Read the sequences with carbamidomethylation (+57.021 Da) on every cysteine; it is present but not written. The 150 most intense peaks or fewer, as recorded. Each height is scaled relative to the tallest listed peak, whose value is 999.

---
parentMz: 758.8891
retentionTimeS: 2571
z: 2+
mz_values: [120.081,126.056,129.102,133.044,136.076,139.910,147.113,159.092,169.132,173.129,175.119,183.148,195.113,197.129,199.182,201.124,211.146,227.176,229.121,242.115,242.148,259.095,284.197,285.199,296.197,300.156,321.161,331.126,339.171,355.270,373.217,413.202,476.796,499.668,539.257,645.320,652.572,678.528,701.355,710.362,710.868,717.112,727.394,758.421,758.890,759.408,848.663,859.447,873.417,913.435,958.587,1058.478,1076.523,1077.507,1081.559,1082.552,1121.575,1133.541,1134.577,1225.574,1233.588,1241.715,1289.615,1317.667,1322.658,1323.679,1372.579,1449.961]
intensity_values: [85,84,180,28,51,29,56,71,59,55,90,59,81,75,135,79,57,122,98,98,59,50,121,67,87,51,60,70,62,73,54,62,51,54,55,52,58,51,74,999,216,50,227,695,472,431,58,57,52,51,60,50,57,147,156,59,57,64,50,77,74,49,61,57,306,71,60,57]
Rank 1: PPPGSPWAPAWTPR
Probability correct: 90%
Close rivals: none close
Mods: none | Formula: C73H101N19O17 | Matched intensity: 37% | Order not shown by the fragments: P3-S5, P6-A8, P9-W11, T12-P13
Assignments: y13++ = 710.36; precursor++ = 758.89; y12 = 1322.66; y6 = 727.39; y13++ isotope = 710.87; y9 = 1081.56; internal PGS = 242.12; y1 = 175.12; b2 = 195.11; y13-H2O++ = 701.36; W immonium = 159.09; y3 = 373.22

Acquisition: Recorded for this sample: run type: standard. Fragmentation: HCD. Source: synthetic peptides.